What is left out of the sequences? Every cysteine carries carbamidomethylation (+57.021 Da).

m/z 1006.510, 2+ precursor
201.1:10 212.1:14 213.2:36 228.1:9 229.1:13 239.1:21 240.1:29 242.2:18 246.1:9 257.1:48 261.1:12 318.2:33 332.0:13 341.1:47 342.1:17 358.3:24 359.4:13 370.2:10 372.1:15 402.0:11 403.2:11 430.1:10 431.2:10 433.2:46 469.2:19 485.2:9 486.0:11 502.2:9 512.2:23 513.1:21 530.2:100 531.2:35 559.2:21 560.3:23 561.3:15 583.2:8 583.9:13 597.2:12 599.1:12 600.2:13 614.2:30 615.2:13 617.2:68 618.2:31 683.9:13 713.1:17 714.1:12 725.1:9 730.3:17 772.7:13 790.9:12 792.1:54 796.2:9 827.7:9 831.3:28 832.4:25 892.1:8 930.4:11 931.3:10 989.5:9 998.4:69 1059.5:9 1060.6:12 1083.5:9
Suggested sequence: VLQQPNCLEVTISPN[+0.9840]GNK
Probability: 95%
Other possibilities: none in contention
Modified residues: deamidation on N15
Elemental formula: C85H142N24O30S
Calculated monoisotopic mass: 2011.0044 Da
Intensity explained: 45%
Bonds covered: 12 of 17
Source protein: Spore coat protein E (cotE, P14016)
Taxon: Bacillus subtilis
Order taken from the database: V1-L2, P5-L8, N17-K18
Marked peaks: y(2) +NK at 261.1, y(3) +G at 318.2, y(4) +N[+0.9840] at 433.2, y(5) +P at 530.2, y(6) +S at 617.2, y(7) +I at 730.3, y(8) +T at 831.3, y(9) +V at 930.4, y(10) +E at 1059.5, b(2) +VL at 213.2, b(3) +Q at 341.1, b(4) +Q at 469.2, y(5)-H2O at 512.2, y(6)-NH3 at 600.2, parent-NH3^2 at 998.4, y(5) 13C at 531.2, y(6) 13C at 618.2

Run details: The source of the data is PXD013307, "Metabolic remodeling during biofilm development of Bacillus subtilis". The sample comes from Bacillus subtilis subsp. subtilis NCIB 3610 = ATCC 6051 = DSM 10. Conditions of this sample: strain: NCIB 3610; material: pellicle biofilm cells; time: 32 h. Protease used: trypsin. For these spectra the fragmentation method was HCD. Fragment m/z values are accurate only to about 0.5.